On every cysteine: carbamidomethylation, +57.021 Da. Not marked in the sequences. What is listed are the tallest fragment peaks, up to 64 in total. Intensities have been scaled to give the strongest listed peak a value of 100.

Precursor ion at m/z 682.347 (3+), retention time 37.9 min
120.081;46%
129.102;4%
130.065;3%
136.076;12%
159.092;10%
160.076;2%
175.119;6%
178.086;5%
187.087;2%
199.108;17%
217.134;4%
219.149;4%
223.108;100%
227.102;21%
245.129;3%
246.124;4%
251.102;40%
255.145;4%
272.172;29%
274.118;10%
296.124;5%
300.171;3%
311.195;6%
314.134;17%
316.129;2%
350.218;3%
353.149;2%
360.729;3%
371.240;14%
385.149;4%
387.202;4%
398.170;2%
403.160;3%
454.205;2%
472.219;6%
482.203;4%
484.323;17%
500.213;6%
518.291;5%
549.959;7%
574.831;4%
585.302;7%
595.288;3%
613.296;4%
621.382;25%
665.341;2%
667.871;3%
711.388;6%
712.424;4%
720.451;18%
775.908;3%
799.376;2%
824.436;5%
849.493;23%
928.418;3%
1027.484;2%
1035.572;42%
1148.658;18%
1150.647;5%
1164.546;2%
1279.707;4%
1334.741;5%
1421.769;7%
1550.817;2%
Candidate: SYFPESWLWEVHLVPR - almost certain
Modified residues: none | Calculated monoisotopic mass: 2044.0207 Da | Share of listed intensity explained: 89% | Bonds covered: 14 of 15 | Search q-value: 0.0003 | Protein's organism: Homo sapiens | Observed mass: 2044.019 Da
Peak annotations: a2 223.108, immonium F 120.081, y8 1035.572, b2 251.102, y2 272.172, y5 621.382, y7 849.493, internal-PE 227.102, y9 1148.658, y6 720.451, y4 484.323, internal-PES 314.134, internal-PE-28 199.108, y3 371.240, immonium Y 136.076, immonium W 159.092, internal-SW 274.118, y11 1421.769, y13(3+) 549.959, y11(2+) 711.388, internal-PESW 500.213, y5(2+) 311.195, y1 175.119, y13(2+) 824.436, y10 1334.741, internal-PES-18 296.124, y8(2+) 518.291, y2-17 255.145, internal-SW-28 246.124, internal-PESWL 613.296, internal-FP-28 217.134, internal-SWL 387.202, internal-ESW-18 385.149, y9(2+) 574.831, internal-FP 245.129, internal-WL 300.171, internal-VHL 350.218, internal-ESW 403.160, y12(2+) 775.908, y10(2+) 667.871, y6(2+) 360.729, internal-WE 316.129, b3 398.170, y12 1550.817, internal-PESWLW 799.376

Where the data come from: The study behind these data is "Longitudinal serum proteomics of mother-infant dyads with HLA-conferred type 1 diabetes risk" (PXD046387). organism=Homo sapiens. Proteolysis: trypsin. The spectra come from Q Exactive HF, and fragmentation was by HCD.